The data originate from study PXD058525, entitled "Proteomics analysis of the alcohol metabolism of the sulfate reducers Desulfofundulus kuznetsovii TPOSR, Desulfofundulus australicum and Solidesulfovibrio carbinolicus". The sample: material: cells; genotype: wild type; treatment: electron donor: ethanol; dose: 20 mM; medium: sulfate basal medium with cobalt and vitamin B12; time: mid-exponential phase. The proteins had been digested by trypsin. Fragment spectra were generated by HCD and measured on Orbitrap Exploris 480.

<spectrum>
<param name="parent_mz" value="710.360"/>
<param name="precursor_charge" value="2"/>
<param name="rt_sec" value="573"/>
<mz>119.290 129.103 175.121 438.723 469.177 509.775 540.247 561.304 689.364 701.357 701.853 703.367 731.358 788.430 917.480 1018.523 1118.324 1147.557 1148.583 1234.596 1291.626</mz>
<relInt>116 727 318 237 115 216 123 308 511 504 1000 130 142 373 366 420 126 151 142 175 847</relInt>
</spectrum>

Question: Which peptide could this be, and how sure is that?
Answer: KGSETEVQSGLER
P(correct): 0.99
Runners-up: nothing close

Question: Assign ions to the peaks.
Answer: 175.12 [y1] | 561.30 [y5] | 689.36 [y6] | 788.43 [y7] | 917.48 [y8] | 1018.52 [y9] | 509.78 [y9++] | 1147.56 [y10] | 1234.60 [y11] | 1291.63 [y12] | 731.36 [b7] | 703.37 [a7] | 701.36 [prec-H2O++] | 701.85 [prec-NH3++]